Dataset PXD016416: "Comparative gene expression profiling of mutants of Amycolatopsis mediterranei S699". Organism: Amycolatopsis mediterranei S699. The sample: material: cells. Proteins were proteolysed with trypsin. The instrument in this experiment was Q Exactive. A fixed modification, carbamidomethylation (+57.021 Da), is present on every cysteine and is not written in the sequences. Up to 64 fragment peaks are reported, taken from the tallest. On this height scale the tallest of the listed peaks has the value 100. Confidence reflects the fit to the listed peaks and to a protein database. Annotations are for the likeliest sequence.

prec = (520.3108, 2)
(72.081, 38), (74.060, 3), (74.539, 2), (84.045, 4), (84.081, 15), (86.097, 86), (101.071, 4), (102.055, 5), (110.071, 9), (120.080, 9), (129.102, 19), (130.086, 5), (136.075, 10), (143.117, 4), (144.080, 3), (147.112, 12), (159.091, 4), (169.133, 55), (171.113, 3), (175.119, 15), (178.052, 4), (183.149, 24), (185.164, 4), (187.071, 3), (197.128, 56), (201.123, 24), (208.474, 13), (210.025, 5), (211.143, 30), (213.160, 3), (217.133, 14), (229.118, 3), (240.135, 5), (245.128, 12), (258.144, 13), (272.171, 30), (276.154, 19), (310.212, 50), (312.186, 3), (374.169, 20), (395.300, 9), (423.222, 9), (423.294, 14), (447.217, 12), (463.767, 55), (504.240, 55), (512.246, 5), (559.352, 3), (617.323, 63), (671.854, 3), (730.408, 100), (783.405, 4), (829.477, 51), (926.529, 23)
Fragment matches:
* 72.081 = imm V
* 84.045 = imm E-H2O
* 84.081 = imm K-NH3
* 86.097 = imm L/I
* 102.055 = imm E
* 129.102 = y1-H2O
* 130.086 = y1-NH3
* 143.117 = int IG-CO
* 147.112 = y1
* 169.133 = int PV-CO
* 171.113 = int IG
* 183.149 = a2
* 185.164 = int VL-CO
* 187.071 = int GE
* 197.128 = int PV
* 211.143 = b2
* 213.160 = int VL
* 258.144 = y2-H2O
* 276.154 = y2
* 310.212 = b3
* 395.300 = a4
* 423.294 = b4
* 447.217 = y5
* 463.767 = y10++
* 504.240 = y6
* 617.323 = y7
* 730.408 = y8
* 829.477 = y9
* 926.529 = y10
Top hit: IPVLIGGGGEK [very high, 99%]
Modified residues: none
Theoretical neutral mass: 1038.6073 Da
Precursor error: -0.3 ppm
Matched intensity: 79%
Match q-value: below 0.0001
Organism: Amycolatopsis mediterranei
Stretches of unproven order: none